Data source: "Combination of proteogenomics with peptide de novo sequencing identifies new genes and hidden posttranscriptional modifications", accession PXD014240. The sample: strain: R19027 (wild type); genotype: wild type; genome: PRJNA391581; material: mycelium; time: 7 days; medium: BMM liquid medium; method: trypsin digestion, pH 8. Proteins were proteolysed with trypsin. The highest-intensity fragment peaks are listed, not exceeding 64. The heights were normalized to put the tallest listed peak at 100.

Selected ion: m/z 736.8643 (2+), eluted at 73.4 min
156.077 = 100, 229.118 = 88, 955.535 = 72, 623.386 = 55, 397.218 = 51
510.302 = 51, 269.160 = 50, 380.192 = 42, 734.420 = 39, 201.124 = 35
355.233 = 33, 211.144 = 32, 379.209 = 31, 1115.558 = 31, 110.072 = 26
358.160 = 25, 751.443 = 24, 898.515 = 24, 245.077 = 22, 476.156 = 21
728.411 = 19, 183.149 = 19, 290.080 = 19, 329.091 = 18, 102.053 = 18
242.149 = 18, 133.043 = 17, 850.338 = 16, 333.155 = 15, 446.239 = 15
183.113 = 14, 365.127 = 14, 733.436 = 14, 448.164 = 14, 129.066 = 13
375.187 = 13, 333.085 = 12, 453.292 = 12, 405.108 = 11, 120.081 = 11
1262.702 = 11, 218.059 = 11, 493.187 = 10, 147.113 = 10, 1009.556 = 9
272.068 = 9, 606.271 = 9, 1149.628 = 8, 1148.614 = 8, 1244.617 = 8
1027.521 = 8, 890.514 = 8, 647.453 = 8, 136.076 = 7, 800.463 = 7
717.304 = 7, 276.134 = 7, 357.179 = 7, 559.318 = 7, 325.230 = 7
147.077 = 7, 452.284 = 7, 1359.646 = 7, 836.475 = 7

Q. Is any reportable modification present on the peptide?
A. Yes. Modification entry: carbamidomethylation on C4.

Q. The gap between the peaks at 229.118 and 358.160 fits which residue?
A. A difference of 129.042 is observed; it matches glutamate (E), residue mass 129.043.

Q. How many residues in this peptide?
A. The peptide is 12 residues long.

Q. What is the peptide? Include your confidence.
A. {"LDEC(cam)GFQLIQLH": "99%"}

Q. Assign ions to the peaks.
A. 156.077 y1, 269.160 y2, 397.218 y3, 510.302 y4, 623.386 y5, 751.443 y6, 898.515 y7, 955.535 y8, 1115.558 y9, 1244.617 y10, 1359.646 y11, 229.118 b2, 358.160 b3, 850.338 b7, 379.209 y3-H2O, 380.192 y3-NH3, 734.420 y6-NH3, 201.124 a2, 218.059 int(C(cam)G), 242.149 int(QL), 245.077 int(DE), 272.068 int(EC(cam)-H2O), 276.134 int(FQ), 290.080 int(EC(cam)), 333.155 int(GFQ), 355.233 int(QLI), 365.127 int(C(cam)GF), 405.108 int(DEC(cam)), 446.239 int(GFQL), 493.187 int(C(cam)GFQ), 102.053 imm E, 110.072 imm H, 120.081 imm F, 133.043 imm C(cam)

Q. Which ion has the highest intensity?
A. Ion: y1. m/z: 156.077. Corresponds to the last residue (H), charge 1+.